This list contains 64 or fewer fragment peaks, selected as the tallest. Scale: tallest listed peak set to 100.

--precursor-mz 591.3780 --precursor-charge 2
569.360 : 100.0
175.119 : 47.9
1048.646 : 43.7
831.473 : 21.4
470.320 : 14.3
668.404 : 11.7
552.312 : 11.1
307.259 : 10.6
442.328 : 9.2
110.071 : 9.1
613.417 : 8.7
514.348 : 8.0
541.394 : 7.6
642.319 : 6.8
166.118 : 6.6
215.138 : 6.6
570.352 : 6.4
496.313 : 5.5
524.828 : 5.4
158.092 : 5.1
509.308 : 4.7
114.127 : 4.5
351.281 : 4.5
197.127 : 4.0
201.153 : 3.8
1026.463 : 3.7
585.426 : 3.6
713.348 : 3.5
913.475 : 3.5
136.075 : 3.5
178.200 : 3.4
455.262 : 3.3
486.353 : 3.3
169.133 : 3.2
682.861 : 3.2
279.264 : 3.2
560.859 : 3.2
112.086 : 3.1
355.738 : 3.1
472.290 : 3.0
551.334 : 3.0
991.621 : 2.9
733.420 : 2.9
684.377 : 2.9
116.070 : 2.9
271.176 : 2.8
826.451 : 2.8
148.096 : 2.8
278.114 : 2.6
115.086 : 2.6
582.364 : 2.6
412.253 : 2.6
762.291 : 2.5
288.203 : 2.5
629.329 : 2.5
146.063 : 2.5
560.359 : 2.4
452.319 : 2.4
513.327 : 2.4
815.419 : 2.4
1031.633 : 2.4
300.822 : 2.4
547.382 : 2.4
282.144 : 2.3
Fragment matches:
175.119 y1 +R
288.203 y2 +L
472.290 y4 +PS
668.404 y6 +VP
831.473 y7 +Y
991.621 y8 +K(+32.06)
496.313 y8^2
1048.646 y9 +G
524.828 y9^2
351.281 b3 +(+32.06)-TGK(+32.06)
514.348 b4 +Y
613.417 b5 +V
355.738 b6^2 +P
158.092 y1-NH3
271.176 y2-NH3
455.262 y4-NH3
551.334 y5-H2O
552.312 y5-NH3
486.353 a4
585.426 a5
169.133 int(VP-CO)
197.127 int(VP)
282.144 int(PPS)
112.086 immonium R-NH3
136.075 immonium Y
Peptide: (+32.06)-TGK(+32.06)YVPPSLR (probable)
PTMs: a deuterated dimethyl label on the N-terminus and a deuterated dimethyl label on K3 | Elemental formula: C55H84[2H]8N14O14 | Calculated monoisotopic mass: 1180.7420 Da | Precursor error: -0.4 ppm | Intensity explained: 45% | Backbone bonds with an ion: 8 of 9 | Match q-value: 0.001 | Source protein: Eukaryotic translation initiation factor 3 subunit G (Eif3g, Q9Z1D1) | Location: 210-219 | Organism: Mus musculus | Precursor neutral mass: 1180.741 Da

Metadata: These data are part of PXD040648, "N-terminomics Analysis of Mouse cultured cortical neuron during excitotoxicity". The specimen is from Mus musculus. Conditions of this sample: strain: C57BL/6; material: primary cortical neurons (embryonic, 7 days in vitro); medium: neurobasal medium with B27; extract: N-terminal peptide enrichment (TAILS); fraction: fraction 2. Peptides were produced with trypsin as the protease. Acquired on LTQ Orbitrap with HCD.